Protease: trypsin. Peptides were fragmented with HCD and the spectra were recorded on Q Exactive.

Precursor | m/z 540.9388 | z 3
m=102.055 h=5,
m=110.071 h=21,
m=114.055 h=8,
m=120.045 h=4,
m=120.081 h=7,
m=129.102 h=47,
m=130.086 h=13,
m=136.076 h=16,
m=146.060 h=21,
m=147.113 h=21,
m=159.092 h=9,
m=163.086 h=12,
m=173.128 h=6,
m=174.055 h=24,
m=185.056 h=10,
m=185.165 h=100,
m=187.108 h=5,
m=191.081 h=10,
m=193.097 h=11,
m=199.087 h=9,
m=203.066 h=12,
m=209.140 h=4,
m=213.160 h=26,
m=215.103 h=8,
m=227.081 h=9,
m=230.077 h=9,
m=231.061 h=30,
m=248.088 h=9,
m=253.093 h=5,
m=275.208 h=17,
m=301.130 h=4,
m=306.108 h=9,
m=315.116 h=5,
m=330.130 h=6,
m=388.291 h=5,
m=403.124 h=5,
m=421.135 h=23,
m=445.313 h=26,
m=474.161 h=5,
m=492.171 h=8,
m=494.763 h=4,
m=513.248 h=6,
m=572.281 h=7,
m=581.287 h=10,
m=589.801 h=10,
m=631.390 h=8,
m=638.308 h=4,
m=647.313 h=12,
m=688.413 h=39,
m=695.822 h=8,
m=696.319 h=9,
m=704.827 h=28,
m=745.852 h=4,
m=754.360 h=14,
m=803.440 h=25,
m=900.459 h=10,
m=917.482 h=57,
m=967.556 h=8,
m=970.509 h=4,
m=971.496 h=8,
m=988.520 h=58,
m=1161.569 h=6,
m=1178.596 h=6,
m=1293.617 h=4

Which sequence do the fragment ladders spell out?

The neutral mass is 1619.795 Da for the 3+ precursor at m/z 540.9388.

Starting from water plus a proton (19.018), the y series reads from the C-terminus:
y1 147.113: +128.095 = K
y2 275.208: +128.095 = K
y3 388.291: +113.083 = L/I
y4 445.313: +57.022 = G
y5 631.390: +186.077 = W
y6 688.413: +57.023 = G
y7 803.440: +115.027 = D
y8 917.482: +114.042 = N
y9 988.520: +71.038 = A
y10 1178.596: +190.076 = W(+3.99)
y11 1293.617: +115.021 = D
Remaining mass between the last y ion and MH+: 327.18 = a gap, left open

Result: [327.18]DW(+3.99)ANDGWGLKK, incomplete where a mass is shown. Read L as L or I.

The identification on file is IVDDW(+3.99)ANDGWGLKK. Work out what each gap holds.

327.18: IVD, 327.179 by calculation
Calculated mass 1619.794 Da; observed 1619.795 Da.

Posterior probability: 90%
Annotated peaks:
ion	m/z
y1-H2O	129.102
y1-NH3	130.086
y1	147.113
immonium W	159.092
a2	185.165
VD-CO internal	187.108
DD-CO internal	203.066
b2	213.160
VD internal	215.103
ND internal	230.077
DD internal	231.061
y2	275.208
GWG internal	301.130
DW(+3.99) internal	306.108
VDD internal	330.130
y3	388.291
DDW(+3.99) internal	421.135
y4	445.313
DDW(+3.99)A internal	492.171
y9 2+	494.763
y10-NH3 2+	581.287
y10 2+	589.801
y5	631.390
y11-H2O 2+	638.308
y11 2+	647.313
y6	688.413
y12-H2O 2+	695.822
y12-NH3 2+	696.319
y12 2+	704.827
y13-NH3 2+	745.852
y13 2+	754.360
y7	803.440
y8-NH3	900.459
y8	917.482
y9-H2O	970.509
y9-NH3	971.496
y9	988.520
y10-NH3	1161.569
y10	1178.596
y11	1293.617